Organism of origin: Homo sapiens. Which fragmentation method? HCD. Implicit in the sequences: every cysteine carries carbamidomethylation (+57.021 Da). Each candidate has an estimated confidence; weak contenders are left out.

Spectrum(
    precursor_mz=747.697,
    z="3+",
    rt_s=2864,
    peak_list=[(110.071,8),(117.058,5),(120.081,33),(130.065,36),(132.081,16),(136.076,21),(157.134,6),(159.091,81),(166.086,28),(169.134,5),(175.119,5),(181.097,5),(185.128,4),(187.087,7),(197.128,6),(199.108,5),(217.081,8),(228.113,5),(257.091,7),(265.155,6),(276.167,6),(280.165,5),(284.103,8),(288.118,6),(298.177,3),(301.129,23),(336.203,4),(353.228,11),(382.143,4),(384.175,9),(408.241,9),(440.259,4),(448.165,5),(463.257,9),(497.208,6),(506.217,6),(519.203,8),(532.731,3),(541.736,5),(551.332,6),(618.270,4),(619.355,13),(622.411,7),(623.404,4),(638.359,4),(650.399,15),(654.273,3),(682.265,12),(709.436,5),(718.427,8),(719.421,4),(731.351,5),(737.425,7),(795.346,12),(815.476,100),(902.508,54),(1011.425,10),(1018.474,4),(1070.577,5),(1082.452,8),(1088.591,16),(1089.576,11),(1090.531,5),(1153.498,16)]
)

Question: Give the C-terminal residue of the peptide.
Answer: That is phenylalanine (F).

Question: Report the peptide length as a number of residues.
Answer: The peptide has 19 residues.

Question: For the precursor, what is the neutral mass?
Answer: 2240.069 Da; that is (m/z − 1.00728) times 3.

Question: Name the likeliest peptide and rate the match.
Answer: YHM(ox)AYLTDAAWSPVRPTVF
Match probability: 99%

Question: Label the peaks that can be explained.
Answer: immonium H (110.071), immonium F (120.081), immonium Y (136.076), immonium W (159.091), y(1) (166.086), PV-CO internal (169.134), PT-H2O internal (181.097), PV internal (197.128), PT internal (199.108), TD internal (217.081), y(2) (265.155), PTV-H2O internal (280.165), TDA internal (288.118), PTV internal (298.177), b(2) (301.129), PVR internal (353.228), M(ox)AY internal (382.143), y(7)²⁺ (408.241), SPVR internal (440.259), b(3) (448.165), y(4) (463.257), b(8)-H2O²⁺ (497.208), b(8)²⁺ (506.217), b(4) (519.203), b(9)-H2O²⁺ (532.731), b(9)²⁺ (541.736), PVRPT internal (551.332), b(5)-CH4SO (618.270), y(5) (619.355), PVRPTV internal (650.399), a(5) (654.273), b(5) (682.265), y(6) (718.427), b(6)-CH4SO (731.351), b(6) (795.346), y(7) (815.476), y(8) (902.508), b(8) (1011.425), y(9)-H2O (1070.577), b(9) (1082.452), y(9) (1088.591), b(10) (1153.498)

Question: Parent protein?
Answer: Dynein axonemal intermediate chain 2 (DNAI2, Q9GZS0), residues 405 to 423.

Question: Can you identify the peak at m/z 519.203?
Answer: m/z 519.203 represents b(4), namely the first 4 residues (YHMA), charge 1+.

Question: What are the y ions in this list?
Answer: y1, y2, y4, y5, y6, y7, y8 and y9.

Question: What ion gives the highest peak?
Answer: The peak at m/z 815.476 is assigned to y(7), which represents the last 7 residues (PVRPTVF), charge 1+.